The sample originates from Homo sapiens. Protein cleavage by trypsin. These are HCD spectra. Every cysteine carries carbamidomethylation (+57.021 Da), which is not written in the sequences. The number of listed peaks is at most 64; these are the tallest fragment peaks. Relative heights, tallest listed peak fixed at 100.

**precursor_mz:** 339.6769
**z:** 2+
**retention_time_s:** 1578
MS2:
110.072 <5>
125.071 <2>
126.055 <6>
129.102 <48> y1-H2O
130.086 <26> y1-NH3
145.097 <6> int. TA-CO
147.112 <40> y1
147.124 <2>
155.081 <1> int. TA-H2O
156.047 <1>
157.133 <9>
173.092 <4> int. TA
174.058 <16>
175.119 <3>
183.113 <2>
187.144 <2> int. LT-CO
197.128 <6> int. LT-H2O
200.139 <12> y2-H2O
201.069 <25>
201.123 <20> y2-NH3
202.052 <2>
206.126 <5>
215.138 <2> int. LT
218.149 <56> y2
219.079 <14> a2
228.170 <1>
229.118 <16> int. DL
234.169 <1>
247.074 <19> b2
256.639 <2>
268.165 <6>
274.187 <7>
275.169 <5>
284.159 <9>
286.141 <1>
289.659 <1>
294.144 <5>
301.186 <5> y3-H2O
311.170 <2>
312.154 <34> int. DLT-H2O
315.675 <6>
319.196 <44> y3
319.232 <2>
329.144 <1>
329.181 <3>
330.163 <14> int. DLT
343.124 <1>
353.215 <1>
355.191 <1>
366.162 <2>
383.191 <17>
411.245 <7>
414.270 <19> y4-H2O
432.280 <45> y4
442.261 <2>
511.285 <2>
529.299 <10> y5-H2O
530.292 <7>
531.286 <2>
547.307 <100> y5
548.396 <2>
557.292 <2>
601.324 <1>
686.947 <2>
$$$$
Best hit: MDLTAK
Reliability: firm, 99%
Precursor error: -3.8 ppm
From protein: Malate dehydrogenase, cytoplasmic (MDH1, P40925)
Taxon: Homo sapiens
Precursor neutral mass: 677.339 Da
Order not fixed by the main ion series: none